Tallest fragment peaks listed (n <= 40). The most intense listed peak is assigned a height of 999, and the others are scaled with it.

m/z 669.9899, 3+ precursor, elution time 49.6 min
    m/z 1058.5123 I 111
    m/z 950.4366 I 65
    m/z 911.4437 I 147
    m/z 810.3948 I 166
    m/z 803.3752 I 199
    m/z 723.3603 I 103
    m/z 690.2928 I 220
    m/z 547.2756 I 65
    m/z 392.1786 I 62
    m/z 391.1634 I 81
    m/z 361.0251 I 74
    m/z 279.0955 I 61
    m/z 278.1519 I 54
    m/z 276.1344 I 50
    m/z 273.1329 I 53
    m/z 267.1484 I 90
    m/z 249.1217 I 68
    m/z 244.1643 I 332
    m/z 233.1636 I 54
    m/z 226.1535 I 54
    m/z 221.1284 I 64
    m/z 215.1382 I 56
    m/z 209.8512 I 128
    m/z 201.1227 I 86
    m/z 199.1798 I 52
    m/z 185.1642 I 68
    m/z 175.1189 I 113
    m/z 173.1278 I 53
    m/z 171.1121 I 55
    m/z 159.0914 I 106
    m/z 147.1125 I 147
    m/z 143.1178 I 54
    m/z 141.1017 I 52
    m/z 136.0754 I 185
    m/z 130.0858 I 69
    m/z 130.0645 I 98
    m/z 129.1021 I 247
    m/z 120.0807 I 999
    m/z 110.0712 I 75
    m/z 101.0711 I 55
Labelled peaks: 147.1125 y1 +K, 244.1643 y2 +P, 723.3603 y7, 810.3948 y8 +S, 911.4437 y9 +T, 1058.5123 y10 +F, 276.1344 b2 +M[Oxidation]K, 391.1634 b3 +D, 690.2928 b6 +PMA, 803.3752 b7 +I, 950.4366 b8 +F, 129.1021 y1-H2O, 130.0858 y1-NH3, 226.1535 y2-H2O, 221.1284 int FT-CO, 249.1217 int FT, 120.0807 F immonium, 136.0754 Y immonium
Putative peptide: M[Oxidation]KDPMAIFFTSGTTGYPK
Match confidence: highly likely, 95%
Modifications: oxidation on M1 | Formula: C91H138N20O27S2 | Theoretical neutral mass: 2006.9482 Da | Mass error: -0.1 ppm | Share of listed intensity explained: 68% | Bonds covered: 10 of 17 | Protein: Acyl-coenzyme A synthetase ACSM1, mitochondrial (Acsm1, Q91VA0) | Organism: Mus musculus | Precursor neutral mass: 2006.948 Da | Order not shown by the fragments: M1-K2, P4-A6, G12-Y16

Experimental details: The sample analysed here came from Mus musculus. Recorded for this sample: material: primary hepatocytes; genotype: overexpression of human CHCHD2 (adenovirus); extract: co-immunoprecipitation eluate. Cleavage enzyme: trypsin. Measurements were performed with Q Exactive HF as the instrument.